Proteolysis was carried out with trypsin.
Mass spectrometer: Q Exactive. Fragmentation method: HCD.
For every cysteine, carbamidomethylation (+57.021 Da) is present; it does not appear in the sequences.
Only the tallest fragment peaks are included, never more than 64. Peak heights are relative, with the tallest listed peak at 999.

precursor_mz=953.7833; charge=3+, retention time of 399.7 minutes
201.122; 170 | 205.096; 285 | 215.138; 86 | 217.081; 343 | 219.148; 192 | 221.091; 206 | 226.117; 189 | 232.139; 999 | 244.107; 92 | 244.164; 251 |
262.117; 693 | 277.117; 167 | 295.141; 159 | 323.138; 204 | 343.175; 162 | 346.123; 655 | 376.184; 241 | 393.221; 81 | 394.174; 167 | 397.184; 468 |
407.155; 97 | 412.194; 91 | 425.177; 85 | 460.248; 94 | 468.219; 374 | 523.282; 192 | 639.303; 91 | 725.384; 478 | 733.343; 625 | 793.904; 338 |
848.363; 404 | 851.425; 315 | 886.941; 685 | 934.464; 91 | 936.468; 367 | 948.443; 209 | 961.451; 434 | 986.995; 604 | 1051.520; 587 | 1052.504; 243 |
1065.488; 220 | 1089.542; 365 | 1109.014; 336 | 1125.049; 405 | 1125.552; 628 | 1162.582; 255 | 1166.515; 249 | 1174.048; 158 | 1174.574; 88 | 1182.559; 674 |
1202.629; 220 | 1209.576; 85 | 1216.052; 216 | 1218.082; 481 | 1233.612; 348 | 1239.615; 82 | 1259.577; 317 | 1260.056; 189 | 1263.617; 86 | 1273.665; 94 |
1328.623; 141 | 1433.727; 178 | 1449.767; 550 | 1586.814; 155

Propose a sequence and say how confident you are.
GFGYADFETVADAQNAIKLDGSELDGR
Match probability: 99%
Not ruled out: none

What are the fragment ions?
201.122 internal TV | 205.096 b2 | 217.081 internal SE | 221.091 internal GY | 232.139 y2 | 244.107 b3-H2O | 262.117 b3 | 277.117 internal FE | 397.184 a4 | 407.155 internal GYAD | 425.177 b4 | 460.248 y4 | 733.343 y7 | 793.904 y15 2+ | 848.363 y8 | 851.425 y16 2+ | 886.941 y17 2+ | 936.468 y18 2+ | 961.451 y9 | 986.995 y19 2+ | 1051.520 y20 2+ | 1089.542 y10 | 1125.049 y21 2+ | 1125.552 y21 2+ iso1 | 1174.048 y22-NH3 2+ | 1182.559 y22 2+ | 1202.629 y11 | 1209.576 y23-NH3 2+ | 1218.082 y23 2+ | 1273.665 y12 | 1586.814 y15

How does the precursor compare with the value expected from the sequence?
-2.7 ppm, based on a calculated m/z of 953.7859.

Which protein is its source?
RRM domain-containing protein (TRIADDRAFT_57615, B3RZY1, Trichoplax adhaerens), residues 374 to 400.

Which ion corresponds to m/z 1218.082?
The ion y23 2+ accounts for m/z 1218.082: the last 23 residues (ADFETVADAQNAIKLDGSELDGR), charge 2+.

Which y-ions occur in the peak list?
y2, y4, y7, y8, y9, y10, y11, y12, y15, y16, y17, y18, y19, y20, y21, y22 and y23.